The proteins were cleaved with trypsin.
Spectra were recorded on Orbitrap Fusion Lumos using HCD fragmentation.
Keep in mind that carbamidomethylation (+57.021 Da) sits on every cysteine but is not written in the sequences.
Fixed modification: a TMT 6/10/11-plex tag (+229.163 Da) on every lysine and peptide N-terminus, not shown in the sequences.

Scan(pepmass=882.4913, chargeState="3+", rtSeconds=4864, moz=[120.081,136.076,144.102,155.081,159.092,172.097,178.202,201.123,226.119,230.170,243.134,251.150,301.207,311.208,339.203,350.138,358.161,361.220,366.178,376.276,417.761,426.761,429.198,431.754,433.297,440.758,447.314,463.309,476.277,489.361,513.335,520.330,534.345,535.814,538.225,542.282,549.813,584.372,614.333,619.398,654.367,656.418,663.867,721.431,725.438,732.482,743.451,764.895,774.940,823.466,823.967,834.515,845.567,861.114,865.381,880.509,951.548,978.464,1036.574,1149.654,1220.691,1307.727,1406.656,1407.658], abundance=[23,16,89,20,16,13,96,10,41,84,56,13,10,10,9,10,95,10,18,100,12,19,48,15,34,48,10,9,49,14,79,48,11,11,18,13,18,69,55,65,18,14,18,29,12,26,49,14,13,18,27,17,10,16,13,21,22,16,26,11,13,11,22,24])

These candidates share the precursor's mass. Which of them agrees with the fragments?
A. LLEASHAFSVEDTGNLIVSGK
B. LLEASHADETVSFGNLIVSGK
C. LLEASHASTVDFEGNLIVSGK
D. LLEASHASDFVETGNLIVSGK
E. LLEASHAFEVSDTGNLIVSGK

Best fit: E
Matching the b and y ions to the spectrum gives 14 for A, 12 for B, 12 for C, 13 for D and 16 for E.

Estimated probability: 0.99
Peak labels:
376.276  y1
433.297  y2
520.330  y3
619.398  y4
732.482  y5
845.567  y6
656.418  b4
743.451  b5
880.509  b6
440.758  b6++
951.548  b7
476.277  b7++
549.813  b8++
614.333  b9++
663.867  b10++
764.895  b12++
725.438  b5-H2O
431.754  b6-H2O++
120.081  immonium F
230.170  whole tag